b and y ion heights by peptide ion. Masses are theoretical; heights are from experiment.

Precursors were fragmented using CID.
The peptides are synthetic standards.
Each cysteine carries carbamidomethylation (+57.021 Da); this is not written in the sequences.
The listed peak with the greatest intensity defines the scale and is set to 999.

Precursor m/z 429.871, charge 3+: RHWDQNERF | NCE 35
147.587[54] <b(2)^2>; 166.086[270] <y(1)>; 226.119[54] <y(3)^2>; 240.627[189] <b(3)^2>; 283.140[54] <y(4)^2>; 294.167[513] <b(2)>; 298.140[999] <b(4)^2>; 322.187[108] <y(2)>
347.169[513] <y(5)^2>; 362.170[351] <b(5)^2>; 404.683[135] <y(6)^2>; 419.191[162] <b(6)^2>; 451.230[189] <y(3)>; 480.247[162] <b(3)>; 483.712[54] <b(7)^2>; 497.723[189] <y(7)^2>
561.763[135] <b(8)^2>; 565.273[432] <y(4)>; 566.252[162] <y(8)^2>; 595.274[270] <b(4)>; 693.331[459] <y(5)>; 723.332[27] <b(5)>; 808.358[135] <y(6)>

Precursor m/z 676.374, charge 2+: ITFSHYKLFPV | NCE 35
215.139[380] <y(2)>; 362.207[90] <y(3)>; 449.239[10] <b(4)>; 452.258[40] <y(7)^2>; 495.774[40] <y(8)^2>; 569.308[340] <y(9)^2>; 586.298[40] <b(5)>; 603.386[110] <y(5)>
617.835[160] <b(10)^2>; 619.832[110] <y(10)^2>; 749.362[60] <b(6)>; 766.450[110] <y(6)>; 877.457[60] <b(7)>; 903.509[70] <y(7)>; 990.541[160] <y(8)>; 1137.609[999] <y(9)>

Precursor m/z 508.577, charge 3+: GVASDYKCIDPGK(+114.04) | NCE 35
157.097[60] <b(2)>; 208.119[60] <y(3)^2>; 228.134[40] <b(3)>; 261.156[20] <y(1)>; 265.632[30] <y(4)^2>; 315.166[20] <b(4)>; 318.177[30] <y(2)>; 402.189[10] <y(6)^2>
415.230[420] <y(3)>; 430.193[40] <b(5)>; 441.195[30] <b(8)^2>; 466.237[30] <y(7)^2>; 497.737[100] <b(9)^2>; 530.257[90] <y(4)>; 547.769[80] <y(8)^2>; 555.250[340] <b(10)^2>
593.257[20] <b(6)>; 603.777[20] <b(11)^2>; 605.282[40] <y(9)^2>; 632.287[20] <b(12)^2>; 643.341[20] <y(5)>; 648.798[340] <y(10)^2>; 684.317[999] <y(11)^2>; 881.382[10] <b(8)>
1109.493[30] <b(10)>

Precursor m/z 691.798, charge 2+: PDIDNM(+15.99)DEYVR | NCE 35
213.087[240] <b(2)>; 274.187[120] <y(2)>; 326.171[150] <b(3)>; 414.681[20] <y(6)^2>; 437.251[380] <y(3)>; 441.198[549] <b(4)>; 471.703[70] <y(7)^2>; 529.216[30] <y(8)^2>
555.241[90] <b(5)>; 566.293[519] <y(4)>; 585.758[310] <y(9)^2>; 643.272[40] <y(10)^2>; 681.320[320] <y(5)>; 702.276[30] <b(6)>; 817.303[330] <b(7)>; 828.356[250] <y(6)>
942.399[949] <y(7)>; 946.346[110] <b(8)>; 1057.426[999] <y(8)>; 1109.409[60] <b(9)>; 1170.510[490] <y(9)>; 1208.478[130] <b(10)>; 1285.536[150] <y(10)>

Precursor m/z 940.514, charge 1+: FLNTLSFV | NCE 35
375.203[102] <b(3)>; 476.250[256] <b(4)>; 566.318[128] <y(5)>; 589.334[871] <b(5)>; 676.366[563] <b(6)>; 680.361[128] <y(6)>; 823.435[999] <b(7)>

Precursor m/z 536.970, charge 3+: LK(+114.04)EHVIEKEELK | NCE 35
243.140[60] <b(3)^2>; 259.645[20] <y(4)^2>; 260.197[390] <y(2)>; 311.669[70] <b(4)^2>; 323.692[30] <y(5)^2>; 356.229[70] <b(2)>; 361.203[190] <b(5)^2>; 388.213[20] <y(6)^2>
389.239[50] <y(3)>; 417.745[150] <b(6)^2>; 444.755[170] <y(7)^2>; 482.267[100] <b(7)^2>; 485.272[80] <b(3)>; 494.290[140] <y(8)^2>; 518.282[999] <y(4)>; 546.314[30] <b(8)^2>
562.819[140] <y(9)^2>; 610.835[170] <b(9)^2>; 622.331[330] <b(4)>; 627.340[370] <y(10)^2>; 646.377[150] <y(5)>; 675.357[769] <b(10)^2>; 721.399[230] <b(5)>; 731.899[330] <b(11)^2>
748.409[519] <y(11)^2>; 775.420[280] <y(6)>; 834.483[80] <b(6)>; 888.504[240] <y(7)>; 963.526[100] <b(7)>; 987.572[30] <y(8)>

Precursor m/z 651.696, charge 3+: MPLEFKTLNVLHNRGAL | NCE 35
203.139[17] <y(2)>; 229.101[103] <b(2)>; 260.160[17] <y(3)>; 334.185[69] <y(6)^2>; 342.185[86] <b(3)>; 390.727[69] <y(7)^2>; 416.262[52] <y(4)>; 424.223[52] <b(7)^2>
440.262[52] <y(8)^2>; 471.227[121] <b(4)>; 480.765[34] <b(8)^2>; 497.283[69] <y(9)^2>; 530.305[276] <y(5)>; 537.786[189] <b(9)^2>; 553.825[52] <y(10)^2>; 587.320[500] <b(10)^2>
604.349[121] <y(11)^2>; 618.296[103] <b(5)>; 643.862[327] <b(11)^2>; 667.363[310] <y(6)>; 668.396[344] <y(12)^2>; 712.392[103] <b(12)^2>; 741.931[189] <y(13)^2>; 746.391[34] <b(6)>
769.413[52] <b(13)^2>; 780.448[172] <y(7)>; 806.452[517] <y(14)^2>; 847.438[103] <b(7)>; 862.994[207] <y(15)^2>; 875.975[34] <b(15)^2>; 879.516[52] <y(8)>; 911.520[999] <y(16)^2>
960.522[69] <b(8)>; 993.559[34] <y(9)>; 1074.565[86] <b(9)>; 1173.634[52] <b(10)>

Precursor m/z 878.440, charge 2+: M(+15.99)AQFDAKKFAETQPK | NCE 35
347.138[333] <b(3)>; 473.272[666] <y(4)>; 602.314[166] <y(5)>; 609.234[333] <b(5)>; 673.352[333] <y(6)>; 680.271[333] <b(6)>; 705.375[333] <y(12)^2>; 756.861[833] <b(13)^2>
769.404[500] <y(13)^2>; 820.420[833] <y(7)>; 936.461[333] <b(8)>; 948.515[999] <y(8)>; 1076.610[333] <y(9)>; 1147.647[999] <y(10)>; 1154.566[166] <b(10)>; 1262.674[333] <y(11)>
1283.609[500] <b(11)>; 1409.742[333] <y(12)>; 1512.715[666] <b(13)>

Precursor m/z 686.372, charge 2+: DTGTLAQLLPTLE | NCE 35
261.145[50] <y(2)>; 362.192[10] <y(3)>; 375.151[10] <b(4)>; 459.245[909] <y(4)>; 488.235[30] <b(5)>; 559.272[150] <b(6)>; 572.329[310] <y(5)>; 800.415[270] <b(8)>
813.472[170] <y(7)>; 884.509[70] <y(8)>; 913.499[999] <b(9)>; 997.593[20] <y(9)>; 1111.599[60] <b(11)>; 1224.683[70] <b(12)>

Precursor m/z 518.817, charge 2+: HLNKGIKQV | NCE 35
246.145[60] <y(2)>; 251.150[280] <b(2)>; 336.724[10] <y(6)^2>; 365.193[30] <b(3)>; 374.240[110] <y(3)>; 396.248[200] <b(7)^2>; 450.287[100] <y(8)^2>; 460.277[999] <b(8)^2>
487.324[20] <y(4)>; 493.288[120] <b(4)>; 544.345[50] <y(5)>; 663.394[260] <b(6)>; 672.440[40] <y(6)>; 786.483[290] <y(7)>; 791.489[320] <b(7)>; 899.567[180] <y(8)>